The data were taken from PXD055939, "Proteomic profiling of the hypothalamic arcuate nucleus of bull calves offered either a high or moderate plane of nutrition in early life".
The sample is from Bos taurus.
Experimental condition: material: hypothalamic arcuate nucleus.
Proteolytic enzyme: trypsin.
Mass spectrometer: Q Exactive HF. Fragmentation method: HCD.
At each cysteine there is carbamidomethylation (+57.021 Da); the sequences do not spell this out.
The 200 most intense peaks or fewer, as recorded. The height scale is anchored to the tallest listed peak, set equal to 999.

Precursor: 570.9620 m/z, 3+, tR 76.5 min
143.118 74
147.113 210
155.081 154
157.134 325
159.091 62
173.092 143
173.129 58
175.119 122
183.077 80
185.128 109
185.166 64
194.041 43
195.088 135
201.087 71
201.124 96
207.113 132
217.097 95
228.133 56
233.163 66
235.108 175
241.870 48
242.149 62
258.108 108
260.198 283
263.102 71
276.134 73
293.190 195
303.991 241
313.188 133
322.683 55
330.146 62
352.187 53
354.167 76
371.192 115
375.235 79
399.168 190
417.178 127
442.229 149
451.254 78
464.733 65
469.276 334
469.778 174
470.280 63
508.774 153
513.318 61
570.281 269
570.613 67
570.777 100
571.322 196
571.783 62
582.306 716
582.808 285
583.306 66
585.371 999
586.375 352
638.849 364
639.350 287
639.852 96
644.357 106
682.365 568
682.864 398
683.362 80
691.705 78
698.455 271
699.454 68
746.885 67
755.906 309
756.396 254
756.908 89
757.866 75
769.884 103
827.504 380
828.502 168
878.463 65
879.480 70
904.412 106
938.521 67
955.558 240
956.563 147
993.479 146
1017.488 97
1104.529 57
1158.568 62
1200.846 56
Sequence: EAFSLFDRTPTGELK
ID confidence: 0.99
PTMs: none; Chemical formula: C77H119N19O25; Precursor error: +1.0 ppm; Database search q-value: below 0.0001; Protein: Myosin light chain 4 (MYL4, A0AAA9SGS4); Location: 148-162; Protein's organism: Bos taurus; Order taken from the database: E1-A2, R8-T9, P10-E13
Peak annotations: 147.113 -> y1, 173.092 -> a2, 183.077 -> b2-H2O, 201.087 -> b2, 260.198 -> y2, 322.683 -> y6^2, 330.146 -> b3-H2O, 417.178 -> b4-H2O, 451.254 -> y8^2, 508.774 -> y9^2, 582.306 -> y10^2, 582.808 -> y10^2 iso1, 583.306 -> y10^2 iso2, 638.849 -> y11^2, 639.350 -> y11^2 iso1, 639.852 -> y11^2 iso2, 644.357 -> y6, 682.365 -> y12^2, 682.864 -> y12^2 iso1, 683.362 -> y12^2 iso2, 746.885 -> y13-H2O^2, 755.906 -> y13^2
Looks chimeric with: ALQELPLSLR [z=2] - 175.119 -> y1, 185.128 -> b2, 313.188 -> b3, 375.235 -> y3, 442.229 -> b4, 585.371 -> y5, 698.455 -> y6, 827.504 -> y7, 955.558 -> y8